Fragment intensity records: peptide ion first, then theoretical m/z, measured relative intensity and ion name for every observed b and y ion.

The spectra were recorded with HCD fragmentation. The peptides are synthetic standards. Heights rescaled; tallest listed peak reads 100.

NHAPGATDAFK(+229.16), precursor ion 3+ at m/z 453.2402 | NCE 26
252.109 11 b2
262.176 18 y2++
274.632 5 b6++
323.146 27 b3
325.156 7 b7++
355.208 4 y4++
376.276 100 y1
382.670 10 b8++
405.732 2 y5++
418.188 3 b9++
477.220 10 b5
523.344 88 y2
548.258 24 b6
594.381 21 y3
649.305 5 b7
709.408 13 y4
764.332 25 b8
835.369 15 b9

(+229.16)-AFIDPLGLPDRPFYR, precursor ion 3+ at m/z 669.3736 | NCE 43
175.119 34 y1
301.207 32 b1
338.182 4 y2
369.706 22 y5++
448.276 45 b2
475.746 6 y7++
485.251 2 y3
532.288 2 y8++
560.799 3 y9++
561.360 18 b3
582.303 31 y4
617.341 3 y10++
665.867 55 y11++
676.387 100 b4
723.380 1 y12++
738.405 8 y5
773.440 5 b5
886.524 3 b6
943.545 6 b7
950.484 3 y7
1120.590 1 y9
1330.727 1 y11

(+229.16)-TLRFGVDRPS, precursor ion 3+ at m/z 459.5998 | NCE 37
203.103 53 y2
300.705 28 b3++
331.218 40 b1
359.204 46 y3
402.750 8 b5++
444.302 37 b2
452.284 23 b6++
474.231 38 y4
509.798 100 b7++
523.791 7 y9++
573.299 15 y5
630.321 48 y6
777.389 42 y7

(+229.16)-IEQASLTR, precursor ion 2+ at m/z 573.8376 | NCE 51
175.119 100 y1
276.167 18 y2
343.254 49 b1
389.251 6 y3
472.297 96 b2
476.283 8 y4
547.320 8 y5
600.355 88 b3
671.393 44 b4
675.378 13 y6
758.425 20 b5
804.421 9 y7